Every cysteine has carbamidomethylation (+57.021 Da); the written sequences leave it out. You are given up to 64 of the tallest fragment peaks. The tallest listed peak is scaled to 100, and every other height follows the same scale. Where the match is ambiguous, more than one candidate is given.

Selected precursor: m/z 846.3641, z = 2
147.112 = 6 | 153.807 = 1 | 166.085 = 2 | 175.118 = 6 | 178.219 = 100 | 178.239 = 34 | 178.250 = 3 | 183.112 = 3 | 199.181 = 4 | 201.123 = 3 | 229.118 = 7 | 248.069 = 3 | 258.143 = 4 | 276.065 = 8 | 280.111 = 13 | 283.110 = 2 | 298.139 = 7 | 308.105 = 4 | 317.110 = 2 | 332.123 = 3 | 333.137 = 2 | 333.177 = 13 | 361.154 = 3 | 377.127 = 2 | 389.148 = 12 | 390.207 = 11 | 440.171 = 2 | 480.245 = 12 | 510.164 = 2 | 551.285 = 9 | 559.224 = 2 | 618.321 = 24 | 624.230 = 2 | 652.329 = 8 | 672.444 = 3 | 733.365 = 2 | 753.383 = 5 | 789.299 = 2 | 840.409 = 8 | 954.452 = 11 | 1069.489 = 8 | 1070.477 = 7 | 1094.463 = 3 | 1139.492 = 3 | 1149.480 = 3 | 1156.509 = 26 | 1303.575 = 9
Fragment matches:
147.11	y1
201.12	a2
229.12	b2
258.14	y2-H2O
317.11	internal SDN
333.18	y3
361.15	a3
389.15	b3
480.25	y4
510.16	internal DCFS
551.29	y5
652.33	y6
753.38	y7
840.41	y8
954.45	y9
1139.49	y11-NH3
1156.51	y11
1303.58	y12
Leading candidate: IDCFSDNSTTAFGEK
Probability: 99%
Modifications: only the fixed ones; Monoisotopic mass: 1690.7145 Da; Precursor error: -0.5 ppm; Matched intensity: 35%; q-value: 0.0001; Protein match: Nucleolar protein 56 (At3g12860, A0A384L547); Location: 385-399; Residues whose order the peaks leave open: I1-D2, S5-D6, G13-E14

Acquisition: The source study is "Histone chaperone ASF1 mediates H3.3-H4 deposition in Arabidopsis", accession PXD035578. Sample source (organism): Arabidopsis thaliana. Experimental condition: strain: Col-0; method: IP-MS, 140 min gradient, Orbitrap. The digesting enzyme was trypsin. Ion dissociation was performed by HCD.